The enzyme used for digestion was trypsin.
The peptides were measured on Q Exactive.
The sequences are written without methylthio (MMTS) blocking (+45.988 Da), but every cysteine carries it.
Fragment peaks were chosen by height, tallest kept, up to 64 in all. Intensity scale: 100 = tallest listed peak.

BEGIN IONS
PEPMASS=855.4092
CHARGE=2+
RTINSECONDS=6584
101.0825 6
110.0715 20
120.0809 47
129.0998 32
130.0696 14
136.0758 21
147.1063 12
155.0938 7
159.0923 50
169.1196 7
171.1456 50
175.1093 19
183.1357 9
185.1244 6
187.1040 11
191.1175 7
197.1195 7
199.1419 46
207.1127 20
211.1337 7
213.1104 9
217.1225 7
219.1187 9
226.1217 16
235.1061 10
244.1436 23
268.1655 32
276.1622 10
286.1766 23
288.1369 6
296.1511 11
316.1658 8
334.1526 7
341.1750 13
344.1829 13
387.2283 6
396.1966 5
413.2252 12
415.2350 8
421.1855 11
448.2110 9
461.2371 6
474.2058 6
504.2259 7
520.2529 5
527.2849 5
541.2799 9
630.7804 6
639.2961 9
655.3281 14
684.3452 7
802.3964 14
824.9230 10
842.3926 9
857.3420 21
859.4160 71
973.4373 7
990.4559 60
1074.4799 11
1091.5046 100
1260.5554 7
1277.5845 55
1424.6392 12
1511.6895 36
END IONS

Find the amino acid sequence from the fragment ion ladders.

A neutral mass of 1708.804 Da follows from the precursor at m/z 855.4092 with charge 2+.

y ions: C-terminus first, starting mass water plus a proton (19.018):
y2 276.1622: +257.1444 = a gap that could be E + K, or R + T
y3 413.2252: +137.0630 = H
y4 541.2799: +128.0547 = Q
y5 655.3281: +114.0482 = N
y6 802.3964: +147.0683 = F
y7 859.4160: +57.0196 = G
y8 990.4559: +131.0399 = M
y9 1091.5046: +101.0487 = T
y10 1277.5845: +186.0799 = W
y11 1424.6392: +147.0547 = F
y12 1511.6895: +87.0503 = S
From the final y ion to the whole peptide (MH+): 198.12 = tentatively V + V

b series | from N-terminus | start H+ (1.007):
b2 199.1419: +198.1346 = tentatively V + V
b3 286.1766: +87.0347 = S

The steps fix [198.1346 Da]SFWTMGFNQH[257.1444 Da], where a mass stands for residues that they leave open.

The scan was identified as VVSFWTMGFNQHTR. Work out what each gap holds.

VV accounts for the 198.1346 gap (calc. 198.137).
TR accounts for the 257.1444 gap (calc. 257.149).
Calculated mass 1708.814 Da; observed 1708.804 Da.

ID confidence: 0.90
Peak assignments: Imm-H 110.0715 | Imm-F 120.0809 | Imm-W 159.0923 | b2 199.1419 | int. SF-CO 207.1127 | int. SF 235.1061 | b3-H2O 268.1655 | y2 276.1622 | b3 286.1766 | int. FW 334.1526 | y3-NH3 396.1966 | y3 413.2252 | b4-H2O 415.2350 | int. SFW 421.1855 | int. VSFW 520.2529 | y4 541.2799 | y10-NH3++ 630.7804 | y10++ 639.2961 | y5 655.3281 | y6 802.3964 | y7-NH3 842.3926 | y7 859.4160 | y8-NH3 973.4373 | y8 990.4559 | y9-NH3 1074.4799 | y9 1091.5046 | y10-NH3 1260.5554 | y10 1277.5845 | y11 1424.6392 | y12 1511.6895